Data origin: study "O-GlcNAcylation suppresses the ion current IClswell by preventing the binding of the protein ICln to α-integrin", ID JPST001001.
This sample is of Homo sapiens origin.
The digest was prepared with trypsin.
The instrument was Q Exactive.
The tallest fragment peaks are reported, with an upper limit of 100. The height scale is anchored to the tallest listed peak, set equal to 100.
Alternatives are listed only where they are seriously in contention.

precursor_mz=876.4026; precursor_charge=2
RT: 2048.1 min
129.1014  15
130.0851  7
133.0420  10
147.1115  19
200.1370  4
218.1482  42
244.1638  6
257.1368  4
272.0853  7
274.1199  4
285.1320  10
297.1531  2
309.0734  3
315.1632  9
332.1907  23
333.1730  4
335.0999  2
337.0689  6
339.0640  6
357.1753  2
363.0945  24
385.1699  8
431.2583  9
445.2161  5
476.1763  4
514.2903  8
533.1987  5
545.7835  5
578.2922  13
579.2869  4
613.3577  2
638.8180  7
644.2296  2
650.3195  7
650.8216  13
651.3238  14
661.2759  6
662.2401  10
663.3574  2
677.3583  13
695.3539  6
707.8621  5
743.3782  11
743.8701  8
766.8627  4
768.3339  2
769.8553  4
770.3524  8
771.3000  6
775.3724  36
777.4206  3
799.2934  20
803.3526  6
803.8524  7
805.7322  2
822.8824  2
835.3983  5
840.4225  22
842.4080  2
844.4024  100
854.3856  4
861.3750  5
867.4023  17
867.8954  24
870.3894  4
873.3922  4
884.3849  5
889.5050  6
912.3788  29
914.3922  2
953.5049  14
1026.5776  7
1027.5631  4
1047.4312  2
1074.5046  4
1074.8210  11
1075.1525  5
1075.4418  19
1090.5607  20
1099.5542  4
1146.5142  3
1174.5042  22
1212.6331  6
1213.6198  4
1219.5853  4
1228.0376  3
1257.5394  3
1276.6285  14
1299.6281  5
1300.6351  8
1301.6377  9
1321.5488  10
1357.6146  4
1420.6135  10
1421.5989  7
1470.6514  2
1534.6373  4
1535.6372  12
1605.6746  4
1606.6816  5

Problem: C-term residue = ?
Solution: Lysine (K).

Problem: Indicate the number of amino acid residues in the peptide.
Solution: A total of 15 residues.

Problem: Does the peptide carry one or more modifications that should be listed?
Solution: The answer is yes: carbamidomethylation on C3 and oxidation on M11.

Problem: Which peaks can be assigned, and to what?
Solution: y1 +K 147.1115, y2 +A 218.1482, y3 +N 332.1907, y4 +V 431.2583, y5 +M[Oxidation] 578.2922, y6 +V 677.3583, y7 +Y 840.4225, y8 +L 953.5049, y9 +H 1090.5607, y9 2+ 545.7835, y11 +GE 1276.6285, y11 2+ 638.8180, y12 2+ +L 695.3539, y13 2+ +C[Carbamidomethyl] 775.3724, b3 +SDC[Carbamidomethyl] 363.0945, b4 +L 476.1763, b5 +G 533.1987, b6 +E 662.2401, b7 +H 799.2934, b8 +L 912.3788, b9 +Y 1075.4418, b10 +V 1174.5042, b11 +M[Oxidation] 1321.5488, b11 2+ 661.2759, b12 +V 1420.6135, b14 +NA 1605.6746, b14 2+ 803.3526, y1-H2O 129.1014, y1-NH3 130.0851, y2-H2O 200.1370, y3-NH3 315.1632, y5-CH4SO 514.2903, y6-CH4SO 613.3577, y8-CH4SO 889.5050, y11-CH4SO 1212.6331, y12-CH4SO 2+ 663.3574, y13-CH4SO 2+ 743.3782, y13-NH3 2+ 766.8627, b6-H2O 644.2296, b11-CH4SO 1257.5394, b13-CH4SO 1470.6514, a3 335.0999, a7 771.3000, a8 884.3849, a10 1146.5142, prec-CH4SO 2+ 844.4024, prec-H2O 2+ 867.4023, prec-NH3 2+ 867.8954, internal-C[Carbamidomethyl]L 274.1199, immonium C(cam) 133.0420, b14 2+ isotope 803.8524, b14 isotope 1606.6816

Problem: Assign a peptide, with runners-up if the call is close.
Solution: SDC[Carbamidomethyl]LGEHLYVM[Oxidation]VNAK, near certain